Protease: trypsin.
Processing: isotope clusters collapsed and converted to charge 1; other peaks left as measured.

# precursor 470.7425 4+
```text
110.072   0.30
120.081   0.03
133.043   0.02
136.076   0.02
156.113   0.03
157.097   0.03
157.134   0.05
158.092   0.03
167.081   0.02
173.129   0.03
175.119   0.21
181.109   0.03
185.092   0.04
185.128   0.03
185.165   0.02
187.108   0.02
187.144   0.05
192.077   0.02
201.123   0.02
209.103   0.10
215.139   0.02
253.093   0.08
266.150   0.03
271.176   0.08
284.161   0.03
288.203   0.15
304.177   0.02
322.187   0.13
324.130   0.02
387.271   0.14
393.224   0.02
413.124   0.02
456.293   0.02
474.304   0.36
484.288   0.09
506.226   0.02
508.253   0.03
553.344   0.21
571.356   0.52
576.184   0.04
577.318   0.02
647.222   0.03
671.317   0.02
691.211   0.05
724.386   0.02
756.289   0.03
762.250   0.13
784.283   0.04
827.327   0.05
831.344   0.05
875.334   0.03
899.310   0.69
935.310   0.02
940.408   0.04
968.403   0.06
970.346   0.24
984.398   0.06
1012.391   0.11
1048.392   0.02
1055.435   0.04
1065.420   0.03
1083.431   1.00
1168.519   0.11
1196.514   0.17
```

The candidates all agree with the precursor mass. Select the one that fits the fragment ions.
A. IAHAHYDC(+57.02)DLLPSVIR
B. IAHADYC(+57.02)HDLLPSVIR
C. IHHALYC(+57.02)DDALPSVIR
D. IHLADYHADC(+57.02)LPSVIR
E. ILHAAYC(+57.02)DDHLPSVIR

B. Matched ions (b and y): 11 for A, 14 for B, 6 for C, 6 for D and 6 for E.

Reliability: very high, 99%
Annotated peaks: 175.12 is y1; 288.20 is y2; 387.27 is y3; 474.30 is y4; 571.36 is y5; 185.13 is b2; 322.19 is b3; 393.22 is b4; 508.25 is b5; 671.32 is b6; 831.34 is b7; 968.40 is b8; 1083.43 is b9; 1196.51 is b10; 158.09 is y1-NH3; 271.18 is y2-NH3; 456.29 is y4-H2O; 553.34 is y5-H2O; 304.18 is b3-H2O; 1065.42 is b9-H2O; 157.13 is a2; 940.41 is a8; 1055.44 is a9; 1168.52 is a10; 157.10 is int. PS-CO; 167.08 is int. PS-H2O; 181.11 is int. AH-CO; 185.09 is int. PS; 187.11 is int. SV; 209.10 is int. AH; 253.09 is int. HD; 266.15 is int. PSV-H2O; 284.16 is int. PSV; 324.13 is int. HAD; 413.12 is int. C(+57.02)HD; 576.18 is int. DYC(+57.02)H; 110.07 is immonium H; 133.04 is immonium C(cam); 136.08 is immonium Y